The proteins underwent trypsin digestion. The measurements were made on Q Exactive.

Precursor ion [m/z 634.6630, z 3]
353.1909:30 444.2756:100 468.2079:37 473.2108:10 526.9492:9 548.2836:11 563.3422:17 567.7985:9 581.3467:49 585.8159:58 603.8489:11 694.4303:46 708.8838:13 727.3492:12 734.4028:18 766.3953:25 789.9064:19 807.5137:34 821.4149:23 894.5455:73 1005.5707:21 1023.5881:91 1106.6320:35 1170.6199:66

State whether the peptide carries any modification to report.
Yes. On the peptide: oxidation on M7.

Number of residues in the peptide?
The peptide has 16 residues.

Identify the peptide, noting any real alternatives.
{"ELQDFVM[+15.9949]ESIIHPTVK": "99%"}

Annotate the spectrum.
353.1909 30 unknown
444.2756 100 unknown
468.2079 37 b4-H2O
473.2108 10 unknown
526.9492 9 unknown
548.2836 11 unknown
563.3422 17 unknown
567.7985 9 unknown
581.3467 49 y5
585.8159 58 y10^2+
603.8489 11 unknown
694.4303 46 y6
708.8838 13 y12^2+
727.3492 12 unknown
734.4028 18 y13-CH4SO^2+
766.3953 25 y13^2+
789.9064 19 unknown
807.5137 34 y7
821.4149 23 y14-H2O^2+
894.5455 73 y8
1005.5707 21 y9-H2O
1023.5881 91 y9
1106.6320 35 y10-CH4SO
1170.6199 66 y10

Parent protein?
Phosphoribosylamine--glycine ligase, chloroplastic (PUR2, P52420), residues 337 to 352; the same sequence is also encoded elsewhere (other genes: 2).

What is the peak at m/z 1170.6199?
That peak, m/z 1170.6199, is y10: the last 10 residues (MESIIHPTVK), charge 1+.